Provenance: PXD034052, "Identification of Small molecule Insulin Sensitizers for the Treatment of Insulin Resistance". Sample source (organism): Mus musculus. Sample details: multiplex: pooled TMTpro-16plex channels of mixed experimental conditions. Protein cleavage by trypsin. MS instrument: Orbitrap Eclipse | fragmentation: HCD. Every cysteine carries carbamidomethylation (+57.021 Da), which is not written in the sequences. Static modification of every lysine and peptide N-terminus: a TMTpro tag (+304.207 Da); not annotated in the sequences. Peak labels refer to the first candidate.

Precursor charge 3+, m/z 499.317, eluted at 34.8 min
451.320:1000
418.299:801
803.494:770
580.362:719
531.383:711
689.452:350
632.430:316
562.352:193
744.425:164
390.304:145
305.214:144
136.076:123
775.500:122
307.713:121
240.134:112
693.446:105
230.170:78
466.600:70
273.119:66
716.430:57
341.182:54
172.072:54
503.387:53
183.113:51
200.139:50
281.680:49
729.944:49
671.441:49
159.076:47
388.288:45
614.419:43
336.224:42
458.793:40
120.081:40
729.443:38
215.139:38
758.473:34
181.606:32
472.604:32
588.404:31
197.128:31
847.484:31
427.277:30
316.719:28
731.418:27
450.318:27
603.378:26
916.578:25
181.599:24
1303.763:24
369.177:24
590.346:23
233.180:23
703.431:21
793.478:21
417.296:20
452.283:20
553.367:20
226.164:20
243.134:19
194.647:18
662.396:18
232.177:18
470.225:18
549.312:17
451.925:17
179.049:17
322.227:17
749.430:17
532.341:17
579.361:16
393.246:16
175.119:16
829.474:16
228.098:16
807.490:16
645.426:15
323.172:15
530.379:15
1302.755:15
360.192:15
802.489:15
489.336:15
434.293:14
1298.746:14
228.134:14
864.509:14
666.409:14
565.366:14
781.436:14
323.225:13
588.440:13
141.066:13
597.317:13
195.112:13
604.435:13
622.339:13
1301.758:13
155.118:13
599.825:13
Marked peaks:
  451.320 y1 +K
  226.164 y1 2+
  580.362 y2 +E
  693.446 y3 +L
  807.490 y4 +N
  864.509 y5 +G
  418.299 b1 +L
  531.383 b2 +I
  632.430 b3 +T
  689.452 b4 +G
  803.494 b5 +N
  916.578 b6 +L
  434.293 y1-NH3
  562.352 y2-H2O
  281.680 y2-H2O 2+
  847.484 y5-NH3
  614.419 b3-H2O
  671.441 b4-H2O
  390.304 a1
  503.387 a2
  604.435 a3
  775.500 a5
  141.066 internal-TG-H2O
  159.076 internal-TG
  172.072 internal-GN
  197.128 internal-IT-H2O
  200.139 internal-NL-CO
  215.139 internal-IT
  228.134 internal-NL
  243.134 internal-LE
  273.119 internal-TGN
  305.214 cleaved tag
Possible peptides: {"LITGNLEK": 0.99}
Modified residues: only the fixed ones; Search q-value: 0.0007; Species: Mus musculus; Termini: one end was not made by the enzyme